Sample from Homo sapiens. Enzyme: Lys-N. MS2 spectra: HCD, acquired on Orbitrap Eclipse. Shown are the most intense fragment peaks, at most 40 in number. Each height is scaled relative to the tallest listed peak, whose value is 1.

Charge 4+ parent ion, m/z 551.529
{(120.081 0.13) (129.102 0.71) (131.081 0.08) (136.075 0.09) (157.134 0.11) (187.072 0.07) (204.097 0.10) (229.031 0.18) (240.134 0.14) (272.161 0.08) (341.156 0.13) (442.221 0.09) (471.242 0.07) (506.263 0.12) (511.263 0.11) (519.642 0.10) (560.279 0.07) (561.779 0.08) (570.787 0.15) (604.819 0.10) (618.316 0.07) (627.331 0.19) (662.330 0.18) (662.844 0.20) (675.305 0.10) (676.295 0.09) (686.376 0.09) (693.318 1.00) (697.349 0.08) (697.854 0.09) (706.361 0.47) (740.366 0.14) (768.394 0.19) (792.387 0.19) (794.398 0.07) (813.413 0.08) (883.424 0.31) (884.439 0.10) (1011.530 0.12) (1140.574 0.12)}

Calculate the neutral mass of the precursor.
A neutral mass of 2202.087 Da follows from (m/z − 1.00728) × 4.

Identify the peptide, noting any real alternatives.
KFNTSDVSAIEKN[Deamidated]KEGLHNA 99%

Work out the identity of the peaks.
204.10 -> y2 +NA, 341.16 -> y3 +H, 511.26 -> y5 +GL, 768.39 -> y7 +KE, 883.42 -> y8 +N[Deamidated], 442.22 -> y8 2+, 1011.53 -> y9 +K, 506.26 -> y9 2+, 1140.57 -> y10 +E, 570.79 -> y10 2+, 627.33 -> y11 2+ +I, 662.84 -> y12 2+ +A, 706.36 -> y13 2+ +S, 471.24 -> y13 3+, 813.41 -> y15 2+ +DV, 693.32 -> b6, 792.39 -> b7 +V, 187.07 -> y2-NH3, 561.78 -> y10-H2O 2+, 618.32 -> y11-H2O 2+, 697.35 -> y13-H2O 2+, 697.85 -> y13-NH3 2+, 560.28 -> b5-H2O, 675.31 -> b6-H2O, 676.30 -> b6-NH3, 272.16 -> internal SAI, 120.08 -> immonium F

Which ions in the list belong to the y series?
y2, y3, y5, y7, y8, y9, y10, y11, y12, y13 and y15.

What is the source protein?
Hexokinase-1 (HK1, P19367), residues 333 to 352.

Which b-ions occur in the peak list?
b6 and b7.